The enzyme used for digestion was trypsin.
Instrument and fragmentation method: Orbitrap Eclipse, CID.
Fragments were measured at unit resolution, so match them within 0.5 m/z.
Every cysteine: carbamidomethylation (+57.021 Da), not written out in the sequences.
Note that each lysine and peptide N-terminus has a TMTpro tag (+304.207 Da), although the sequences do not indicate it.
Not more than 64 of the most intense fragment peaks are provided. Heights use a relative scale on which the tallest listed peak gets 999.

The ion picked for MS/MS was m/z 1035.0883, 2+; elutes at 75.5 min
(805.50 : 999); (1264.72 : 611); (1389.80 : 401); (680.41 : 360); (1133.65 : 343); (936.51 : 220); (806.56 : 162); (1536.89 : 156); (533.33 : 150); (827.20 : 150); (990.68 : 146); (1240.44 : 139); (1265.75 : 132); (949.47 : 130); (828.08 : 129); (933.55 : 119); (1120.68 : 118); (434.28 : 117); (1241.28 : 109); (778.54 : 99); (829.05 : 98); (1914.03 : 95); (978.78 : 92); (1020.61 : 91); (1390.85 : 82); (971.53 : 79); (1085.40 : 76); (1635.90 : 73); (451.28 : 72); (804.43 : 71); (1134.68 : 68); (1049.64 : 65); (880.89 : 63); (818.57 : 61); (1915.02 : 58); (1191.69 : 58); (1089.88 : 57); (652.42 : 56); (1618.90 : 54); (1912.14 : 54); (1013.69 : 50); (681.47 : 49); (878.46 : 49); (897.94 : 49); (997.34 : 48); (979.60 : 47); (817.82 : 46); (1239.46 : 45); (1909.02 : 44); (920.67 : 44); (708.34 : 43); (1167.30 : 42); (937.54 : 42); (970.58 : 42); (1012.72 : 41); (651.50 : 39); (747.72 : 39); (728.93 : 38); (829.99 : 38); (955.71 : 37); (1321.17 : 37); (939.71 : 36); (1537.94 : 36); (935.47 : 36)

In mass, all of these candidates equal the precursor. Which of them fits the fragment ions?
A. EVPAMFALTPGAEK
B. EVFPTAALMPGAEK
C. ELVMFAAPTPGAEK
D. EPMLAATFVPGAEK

Option B: EVFPTAALMPGAEK. The counts of b and y ions that match are 12 for A, 21 for B, 9 for C and 9 for D.

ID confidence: near certain, 99%
Annotation:
- 434.28: b1
- 451.28: y1
- 533.33: b2
- 651.50: y3
- 652.42: a3
- 680.41: b3
- 681.47: b3 iso1
- 708.34: y4
- 805.50: y5
- 806.56: y5 iso1
- 818.57: y13++
- 878.46: b5
- 936.51: y6
- 937.54: y6 iso1
- 949.47: b6
- 1020.61: b7
- 1049.64: y7
- 1120.68: y8
- 1133.65: b8
- 1134.68: b8 iso1
- 1191.69: y9
- 1264.72: b9
- 1265.75: b9 iso1
- 1389.80: y11
- 1390.85: y11 iso1
- 1536.89: y12
- 1537.94: y12 iso1
- 1635.90: y13